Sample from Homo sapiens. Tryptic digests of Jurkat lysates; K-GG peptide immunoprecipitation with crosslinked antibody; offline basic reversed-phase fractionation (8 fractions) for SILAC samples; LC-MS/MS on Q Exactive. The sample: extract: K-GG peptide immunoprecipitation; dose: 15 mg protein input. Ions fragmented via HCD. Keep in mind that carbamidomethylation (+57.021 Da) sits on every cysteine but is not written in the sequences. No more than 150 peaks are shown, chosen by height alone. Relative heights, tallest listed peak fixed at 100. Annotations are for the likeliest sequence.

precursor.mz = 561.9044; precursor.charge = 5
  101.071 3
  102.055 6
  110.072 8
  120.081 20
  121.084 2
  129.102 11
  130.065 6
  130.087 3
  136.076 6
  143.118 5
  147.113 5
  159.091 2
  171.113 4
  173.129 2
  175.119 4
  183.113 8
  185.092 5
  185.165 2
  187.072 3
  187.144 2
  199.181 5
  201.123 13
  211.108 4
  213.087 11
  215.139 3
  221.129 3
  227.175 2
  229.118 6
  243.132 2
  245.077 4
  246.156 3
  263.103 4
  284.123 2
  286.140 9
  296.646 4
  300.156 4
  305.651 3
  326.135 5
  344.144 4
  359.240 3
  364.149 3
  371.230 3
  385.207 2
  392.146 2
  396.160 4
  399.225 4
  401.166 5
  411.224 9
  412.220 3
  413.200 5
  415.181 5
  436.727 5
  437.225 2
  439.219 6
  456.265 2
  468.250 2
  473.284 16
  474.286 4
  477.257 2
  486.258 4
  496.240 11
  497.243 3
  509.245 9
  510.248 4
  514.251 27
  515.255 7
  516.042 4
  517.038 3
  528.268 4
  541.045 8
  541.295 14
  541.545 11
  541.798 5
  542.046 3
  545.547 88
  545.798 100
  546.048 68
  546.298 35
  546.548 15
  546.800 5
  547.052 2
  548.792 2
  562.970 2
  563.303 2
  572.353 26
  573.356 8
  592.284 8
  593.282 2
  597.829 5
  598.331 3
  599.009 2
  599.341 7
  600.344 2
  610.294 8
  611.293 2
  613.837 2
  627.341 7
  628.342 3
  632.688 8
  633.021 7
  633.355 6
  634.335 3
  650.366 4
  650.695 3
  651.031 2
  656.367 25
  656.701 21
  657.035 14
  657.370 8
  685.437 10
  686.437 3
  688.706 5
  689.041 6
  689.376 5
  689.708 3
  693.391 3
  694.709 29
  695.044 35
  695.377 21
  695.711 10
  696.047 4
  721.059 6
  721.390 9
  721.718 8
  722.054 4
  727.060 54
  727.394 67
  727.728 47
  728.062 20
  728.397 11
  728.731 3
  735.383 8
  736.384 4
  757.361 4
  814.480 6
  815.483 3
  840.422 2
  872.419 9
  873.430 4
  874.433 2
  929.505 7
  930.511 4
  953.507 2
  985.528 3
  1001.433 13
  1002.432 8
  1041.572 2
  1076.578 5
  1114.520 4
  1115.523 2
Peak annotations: 436.727 is y7++ | 985.528 is y8 | 613.837 is y10++ | 599.009 is y15+++ | 632.688 is y16+++ | 656.367 is y17+++ | 1041.572 is y18++ | 694.709 is y18+++ | 727.060 is y19+++ | 229.118 is b2 | 344.144 is b3 | 514.251 is b5 | 627.341 is b6 | 548.792 is y9-NH3++ | 211.108 is b2-H2O | 326.135 is b3-H2O | 439.219 is b4-H2O | 496.240 is b5-H2O | 102.055 is a1 | 201.123 is a2 | 599.341 is a6 | 284.123 is int PDA | 286.140 is int DIG | 385.207 is int VDIG | 399.225 is int DIGI | 101.071 is immonium Q | 110.072 is immonium H | 437.225 is y7++ isotope | 497.243 is b5-H2O isotope | 515.255 is b5 isotope | 600.344 is a6 isotope | 628.342 is b6 isotope | 633.021 is y16+++ isotope | 633.355 is y16+++ 2nd isotope | 656.701 is y17+++ isotope | 657.035 is y17+++ 2nd isotope | 657.370 is y17+++ 3rd isotope | 695.044 is y18+++ isotope | 695.377 is y18+++ 2nd isotope | 695.711 is y18+++ 3rd isotope | 727.394 is y19+++ isotope | 727.728 is y19+++ 2nd isotope | 728.062 is y19+++ 3rd isotope
Proposed peptide: EVDIGIPDATGRLEILQIHTKN[Deamidated]MKL (prob. 80%) / EVDIGIPDATGRLEILQ[Deamidated]IHTKNMKL (prob. 10%)
Same sequence; the site is what is uncertain.
Protein: Transitional endoplasmic reticulum ATPase (VCP, P55072); Taxon: Homo sapiens